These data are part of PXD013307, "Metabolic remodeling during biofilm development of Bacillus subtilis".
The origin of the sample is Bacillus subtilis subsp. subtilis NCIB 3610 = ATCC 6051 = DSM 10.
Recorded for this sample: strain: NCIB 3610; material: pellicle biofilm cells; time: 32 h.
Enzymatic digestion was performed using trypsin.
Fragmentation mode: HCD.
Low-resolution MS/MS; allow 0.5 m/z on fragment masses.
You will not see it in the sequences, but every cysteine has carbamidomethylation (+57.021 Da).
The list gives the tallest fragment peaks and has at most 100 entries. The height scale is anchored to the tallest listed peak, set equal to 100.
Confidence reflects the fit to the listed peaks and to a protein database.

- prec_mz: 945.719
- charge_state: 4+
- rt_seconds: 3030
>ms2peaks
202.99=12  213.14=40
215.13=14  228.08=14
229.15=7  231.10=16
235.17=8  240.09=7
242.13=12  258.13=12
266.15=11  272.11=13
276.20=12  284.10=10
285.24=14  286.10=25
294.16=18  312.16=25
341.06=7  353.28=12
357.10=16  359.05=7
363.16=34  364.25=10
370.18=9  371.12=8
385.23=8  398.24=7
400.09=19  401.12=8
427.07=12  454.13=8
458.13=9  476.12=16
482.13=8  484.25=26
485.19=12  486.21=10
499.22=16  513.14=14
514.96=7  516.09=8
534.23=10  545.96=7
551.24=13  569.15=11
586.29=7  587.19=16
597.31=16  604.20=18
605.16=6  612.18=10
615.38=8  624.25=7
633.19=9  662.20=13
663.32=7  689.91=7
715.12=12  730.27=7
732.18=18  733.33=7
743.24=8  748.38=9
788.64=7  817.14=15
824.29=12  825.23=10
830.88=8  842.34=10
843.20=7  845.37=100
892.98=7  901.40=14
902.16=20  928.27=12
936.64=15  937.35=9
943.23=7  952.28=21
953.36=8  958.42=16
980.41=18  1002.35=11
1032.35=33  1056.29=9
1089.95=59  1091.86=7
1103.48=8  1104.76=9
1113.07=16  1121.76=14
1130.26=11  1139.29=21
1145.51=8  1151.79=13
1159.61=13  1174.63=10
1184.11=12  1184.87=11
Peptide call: ETVDGLNIKPDGTYVDCTLGGAGHSTYLLQQLSEK
Conf.: 0.99
PTMs: only the fixed ones; Elemental formula: C163H259N43O58S; Share of listed intensity explained: 33%; Protein match: Ribosomal RNA small subunit methyltransferase H (rsmH, Q07876); Protein's organism: Bacillus subtilis; Precursor neutral mass: 3778.847 Da; Residues the ladder does not order: E1-I8, K9-P10, D11-V15, C17-T18, L19-Y27, S33-K35
Identified fragments: a2 (202.99), y3 (363.16), y3 M+1 (364.25), b4-H2O (427.07), y4-H2O (458.13), y4 (476.12), b10^2 (534.23), y5-H2O (586.29), y5-NH3 or a6 (587.19), y5 (604.20), y5 M+1 (605.16), y6 (732.18), y6 M+1 (733.33), b8-H2O or b24^3 (824.29), b8 (842.34), y7 (845.37), y17^2 (901.40), y8 (958.42), y19^2 (1032.35), y20^2 (1089.95), b21^2 or y9-H2O (1103.48), y21^2 or b22^2 (1139.29)